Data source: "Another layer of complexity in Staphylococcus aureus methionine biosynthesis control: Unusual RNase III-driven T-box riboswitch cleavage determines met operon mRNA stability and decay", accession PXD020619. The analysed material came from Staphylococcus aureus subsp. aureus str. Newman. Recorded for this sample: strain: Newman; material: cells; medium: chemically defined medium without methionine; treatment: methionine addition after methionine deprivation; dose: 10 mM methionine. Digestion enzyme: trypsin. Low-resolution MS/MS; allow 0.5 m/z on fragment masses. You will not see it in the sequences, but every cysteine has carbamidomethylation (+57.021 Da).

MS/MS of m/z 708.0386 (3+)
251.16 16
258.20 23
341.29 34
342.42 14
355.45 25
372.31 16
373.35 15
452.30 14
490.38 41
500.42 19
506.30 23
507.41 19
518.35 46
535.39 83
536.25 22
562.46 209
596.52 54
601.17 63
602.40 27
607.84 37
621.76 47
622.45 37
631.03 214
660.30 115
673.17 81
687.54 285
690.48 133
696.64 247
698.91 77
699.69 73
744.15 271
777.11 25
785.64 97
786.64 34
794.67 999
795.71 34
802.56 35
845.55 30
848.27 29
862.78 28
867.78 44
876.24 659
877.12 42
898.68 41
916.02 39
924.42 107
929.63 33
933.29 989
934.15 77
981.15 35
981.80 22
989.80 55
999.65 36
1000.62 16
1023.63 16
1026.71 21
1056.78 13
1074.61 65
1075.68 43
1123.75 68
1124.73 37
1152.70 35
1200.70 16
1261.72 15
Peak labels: {"258.20": "b3", "535.39": "b5", "536.25": "b5 M+1", "562.46": "y12^2", "631.03": "y13^2", "660.30": "y19^3", "673.17": "y20-H2O^3", "687.54": "y14^2", "696.64": "b13-H2O^2", "744.15": "y15^2", "785.64": "y16-H2O^2", "794.67": "y16^2", "876.24": "y17^2", "924.42": "y18-H2O^2 or y18-NH3^2", "933.29": "y18^2", "989.80": "y19^2", "999.65": "b9", "1000.62": "b9 M+1", "1026.71": "y11", "1123.75": "y12", "1124.73": "y12 M+1"}
Top candidate: SGLNYTILHPEALTNAAGSGK(+8), firm, 99%
Mods: a heavy SILAC label on K21
Error: -0.3 ppm
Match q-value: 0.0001